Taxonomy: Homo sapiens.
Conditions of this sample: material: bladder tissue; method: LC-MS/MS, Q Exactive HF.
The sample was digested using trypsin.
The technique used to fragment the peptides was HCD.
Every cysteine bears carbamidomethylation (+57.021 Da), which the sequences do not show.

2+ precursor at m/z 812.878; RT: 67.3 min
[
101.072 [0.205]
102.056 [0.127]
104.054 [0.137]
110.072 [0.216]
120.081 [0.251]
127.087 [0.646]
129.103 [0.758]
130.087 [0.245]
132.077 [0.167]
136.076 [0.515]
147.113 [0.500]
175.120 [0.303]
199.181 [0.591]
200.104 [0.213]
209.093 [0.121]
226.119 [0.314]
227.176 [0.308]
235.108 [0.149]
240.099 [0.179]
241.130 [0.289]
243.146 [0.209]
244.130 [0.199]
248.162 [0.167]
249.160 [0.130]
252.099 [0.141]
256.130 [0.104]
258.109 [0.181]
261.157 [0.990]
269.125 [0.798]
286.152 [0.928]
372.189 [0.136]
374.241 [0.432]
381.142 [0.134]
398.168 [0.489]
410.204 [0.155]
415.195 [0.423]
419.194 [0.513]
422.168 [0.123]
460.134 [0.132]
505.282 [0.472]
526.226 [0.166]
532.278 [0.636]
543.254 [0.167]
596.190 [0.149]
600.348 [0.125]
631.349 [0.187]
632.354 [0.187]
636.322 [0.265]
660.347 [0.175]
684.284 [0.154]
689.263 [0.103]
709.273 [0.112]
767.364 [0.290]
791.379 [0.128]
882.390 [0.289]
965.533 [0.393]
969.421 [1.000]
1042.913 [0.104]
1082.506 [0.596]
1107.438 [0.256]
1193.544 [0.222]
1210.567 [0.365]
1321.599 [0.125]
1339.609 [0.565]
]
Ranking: {"[+43.0058]-NKEQLSDMMMINK": "high, 99%"}
Modified residues: carbamylation on the N-terminus
Monoisotopic mass: 1623.7419 Da
Taxon: Homo sapiens
Residues the ladder does not order: N1-K2
Ion assignments: 101.072 -> immonium Q | 102.056 -> immonium E | 104.054 -> immonium M | 129.103 -> y1-18 | 130.087 -> y1-17 | 147.113 -> y1 | 240.099 -> EQ-18 internal | 243.146 -> y2-18 | 244.130 -> y2-17 | 258.109 -> EQ internal | 261.157 -> y2 | 269.125 -> b2-17 | 286.152 -> b2 | 372.189 -> b6^2 | 374.241 -> y3 | 398.168 -> b3-17 | 415.195 -> b3 | 505.282 -> y4 | 526.226 -> b4-17 | 543.254 -> b4 | 636.322 -> y5 | 767.364 -> y6 | 882.390 -> y7 | 969.421 -> y8 | 1082.506 -> y9 | 1193.544 -> y10-17 | 1210.567 -> y10 | 1321.599 -> y11-18 | 1339.609 -> y11